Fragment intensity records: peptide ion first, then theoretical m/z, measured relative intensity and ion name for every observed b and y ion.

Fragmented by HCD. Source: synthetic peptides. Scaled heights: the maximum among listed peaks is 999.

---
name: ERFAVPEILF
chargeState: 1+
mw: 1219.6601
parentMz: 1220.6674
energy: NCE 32
Mz: [1091.625,1055.588,942.504,829.420,700.378,618.350,603.325,504.257,433.219,286.151]
ab: [972,622,254,999,75,823,854,355,125,275]
assignment: ["y9","b9","b8","b7","b6","y5","b5","b4","b3","b2"]

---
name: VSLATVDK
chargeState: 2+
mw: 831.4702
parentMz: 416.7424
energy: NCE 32
Mz: [733.409,646.377,533.293,472.277,462.256,361.208,323.692,262.140,187.108,147.113]
ab: [350,999,315,33,172,149,16,212,478,282]
assignment: ["y7","y6","y5","b5","y4","y3","y6++","y2","b2","y1"]

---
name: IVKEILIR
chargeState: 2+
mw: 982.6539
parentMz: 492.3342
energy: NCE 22
Mz: [870.577,809.549,771.509,696.465,643.414,583.381,514.371,470.297,435.792,401.287,386.258,341.255,288.203,213.160,175.119]
ab: [50,44,624,15,307,28,117,70,201,56,999,29,34,234,50]
assignment: ["y7","b7","y6","b6","y5","b5","y4","b4","y7++","y3","y6++","b3","y2","b2","y1"]

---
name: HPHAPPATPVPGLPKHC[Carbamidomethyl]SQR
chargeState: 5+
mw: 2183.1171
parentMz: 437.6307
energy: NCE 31
Mz: [1082.552,1025.531,1005.510,912.447,815.394,809.405,708.358,687.299,590.306,550.240,541.780,540.268,513.269,503.267,456.727,453.733,443.215,408.201,405.206,393.873,390.210,372.178,354.682,344.153,319.164,303.178,302.824,270.638,235.119,222.111,186.593,175.119]
ab: [29,10,11,479,101,58,175,441,999,219,208,81,93,9,645,27,239,84,678,272,68,26,331,203,152,10,8,264,193,29,7,67]
assignment: ["y9","y8","b19++","y7","y6","b8","b7","y5","y10++","y4","y9++","b5","y8++","b10++","y7++","b9++","b4","y6++","b8++","y10+++","y3","b3","b7++","y5++","b6++","y2","b9+++","b5++","b2","b4++","b3++","y1"]

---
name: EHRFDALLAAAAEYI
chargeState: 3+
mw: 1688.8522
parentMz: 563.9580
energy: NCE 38
Mz: [1195.622,1124.585,1053.548,982.510,869.426,756.342,685.305,598.315,562.796,527.277,491.759,435.217,378.675,295.165,132.102]
ab: [33,56,93,115,256,100,57,97,424,999,628,292,76,208,399]
assignment: ["b11","b10","b9","b8","b7","b6","b5","b11++","b10++","b9++","b8++","b7++","b6++","y2","y1"]

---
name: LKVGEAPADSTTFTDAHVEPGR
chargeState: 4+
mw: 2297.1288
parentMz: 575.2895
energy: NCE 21
Mz: [1069.552,968.505,881.473,850.897,802.371,766.852,766.446,709.339,686.324,665.823,657.322,615.299,598.356,591.280,585.804,567.601,564.775,557.304,535.280,527.319,491.241,484.756,473.228,458.236,444.218,441.240,440.717,410.535,383.727,383.204,348.208,329.193,242.186]
ab: [38,62,132,64,79,267,58,237,98,292,42,999,234,57,89,404,904,86,107,42,327,156,65,48,117,226,51,112,87,158,84,61,106]
assignment: ["b11","b10","b9","y16++","y15++","y14++","b8","y13++","y20+++","y12++","b19+++","y11++","b6","y17+++","b12++","y16+++","y10++","y5","b11++","b5","y9++","b10++","y13+++","y4","y12+++","b9++","y8++","y11+++","b8++","y7++","b7++","y3","b2"]

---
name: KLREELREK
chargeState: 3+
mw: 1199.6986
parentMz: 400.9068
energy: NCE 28
Mz: [803.426,674.383,656.373,545.341,536.809,527.804,480.267,432.257,337.695,328.690,273.174,264.169,147.113]
ab: [19,16,18,32,999,104,103,16,6,16,82,6,40]
assignment: ["y6","y5","b5","y4","y8++","b8++","y7++","y3","y5++","b5++","y4++","b4++","y1"]

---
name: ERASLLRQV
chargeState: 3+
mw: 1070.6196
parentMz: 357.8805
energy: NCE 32
Mz: [670.388,557.304,515.330,477.778,444.220,413.748,402.246,358.227,286.151,246.145,118.086]
ab: [57,360,999,59,927,240,648,282,320,44,215]
assignment: ["b6","b5","y4","b8++","b4","b7++","y3","y6++","b2","y2","y1"]